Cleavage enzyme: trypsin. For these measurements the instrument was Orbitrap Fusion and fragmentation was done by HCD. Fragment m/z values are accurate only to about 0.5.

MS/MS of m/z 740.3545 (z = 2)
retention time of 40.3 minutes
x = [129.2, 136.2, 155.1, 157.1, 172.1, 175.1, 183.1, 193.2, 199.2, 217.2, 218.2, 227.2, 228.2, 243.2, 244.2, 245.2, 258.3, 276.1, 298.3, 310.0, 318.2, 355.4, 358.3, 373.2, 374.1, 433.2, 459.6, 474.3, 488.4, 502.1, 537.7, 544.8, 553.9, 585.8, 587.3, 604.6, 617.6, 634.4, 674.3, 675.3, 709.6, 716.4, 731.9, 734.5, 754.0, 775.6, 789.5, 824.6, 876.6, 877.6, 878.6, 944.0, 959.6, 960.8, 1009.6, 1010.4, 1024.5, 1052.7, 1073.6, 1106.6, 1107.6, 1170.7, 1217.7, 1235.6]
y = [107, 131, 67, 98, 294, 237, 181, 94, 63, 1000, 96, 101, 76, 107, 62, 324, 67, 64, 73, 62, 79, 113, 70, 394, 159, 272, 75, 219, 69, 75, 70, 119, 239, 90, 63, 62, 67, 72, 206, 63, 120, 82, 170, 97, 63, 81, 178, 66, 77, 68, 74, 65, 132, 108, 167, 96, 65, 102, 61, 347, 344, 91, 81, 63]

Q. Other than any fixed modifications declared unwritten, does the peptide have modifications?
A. No, there is none to report.

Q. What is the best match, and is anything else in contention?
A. MIEPGYDSLTPEK
Match confidence: almost certain, 99%

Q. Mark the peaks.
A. 129.2 -> y1-H2O, 136.2 -> imm Y, 217.2 -> a2, 227.2 -> b2-H2O, 245.2 -> b2, 258.3 -> y2-H2O, 276.1 -> y2, 373.2 -> y3, 474.3 -> y4, 553.9 -> y10²⁺, 587.3 -> y5, 674.3 -> y6 or b6-NH3, 789.5 -> y7, 1009.6 -> y9, 1010.4 -> y9 M+1, 1106.6 -> y10, 1217.7 -> y11-H2O, 1235.6 -> y11

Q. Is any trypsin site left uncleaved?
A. Zero missed sites.

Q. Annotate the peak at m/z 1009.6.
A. The signal at m/z 1009.6 is annotated y9: the last 9 residues (GYDSLTPEK), charge 1+.

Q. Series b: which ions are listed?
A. b2.